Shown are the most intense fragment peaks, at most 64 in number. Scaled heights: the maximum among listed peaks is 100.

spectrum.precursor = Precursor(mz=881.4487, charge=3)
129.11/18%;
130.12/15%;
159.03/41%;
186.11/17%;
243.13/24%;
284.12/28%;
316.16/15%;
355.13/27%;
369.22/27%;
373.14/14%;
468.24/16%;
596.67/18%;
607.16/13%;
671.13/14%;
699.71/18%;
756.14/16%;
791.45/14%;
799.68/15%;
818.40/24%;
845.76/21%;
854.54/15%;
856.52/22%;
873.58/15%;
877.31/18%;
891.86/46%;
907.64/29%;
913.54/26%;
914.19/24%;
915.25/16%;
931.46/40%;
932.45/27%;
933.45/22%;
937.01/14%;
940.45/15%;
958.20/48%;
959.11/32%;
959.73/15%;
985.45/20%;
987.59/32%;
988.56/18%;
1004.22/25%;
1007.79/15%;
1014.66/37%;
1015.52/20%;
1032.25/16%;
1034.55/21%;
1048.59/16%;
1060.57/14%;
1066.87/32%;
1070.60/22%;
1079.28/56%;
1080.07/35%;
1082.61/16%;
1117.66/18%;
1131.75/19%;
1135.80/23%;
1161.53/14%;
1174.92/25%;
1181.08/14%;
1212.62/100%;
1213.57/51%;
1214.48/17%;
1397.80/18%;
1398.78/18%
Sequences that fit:
1. EGDALELTCEAIGKPQPVMVTWVR (99%)
Calculated monoisotopic mass: 2641.3244 Da
Mass error: -0.0 ppm
Share of listed intensity explained: 42%
Bonds covered: 11 of 23
From protein: Cell adhesion molecule 1 (CADM1, Q9BY67)
Species: Homo sapiens
Measured neutral mass: 2641.324 Da
Ion assignments: {"1212.62": "y10+", "1079.28": "y19++", "1213.57": "y10+ 13C", "958.20": "y17++", "159.03": "immonium W", "1014.66": "y18++", "987.59": "y8+", "907.64": "y16++", "284.12": "b3-H2O+", "355.13": "b4-H2O+", "1135.80": "y20++", "877.31": "b17++", "1398.78": "y12+ 13C", "1397.80": "y12+", "988.56": "y8+ 13C", "699.71": "y12++", "468.24": "b5-H2O+", "756.14": "y13++", "873.58": "y7-NH3+", "373.14": "b4+", "791.45": "y6+"}

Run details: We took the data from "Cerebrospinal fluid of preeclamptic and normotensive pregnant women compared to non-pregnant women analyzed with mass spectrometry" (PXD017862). Biological source: Homo sapiens. Sample details: material: cerebrospinal fluid. For digestion, trypsin was used. Measured on Orbitrap Fusion Lumos (HCD). Fragment masses are of low resolution, good to about 0.5 m/z.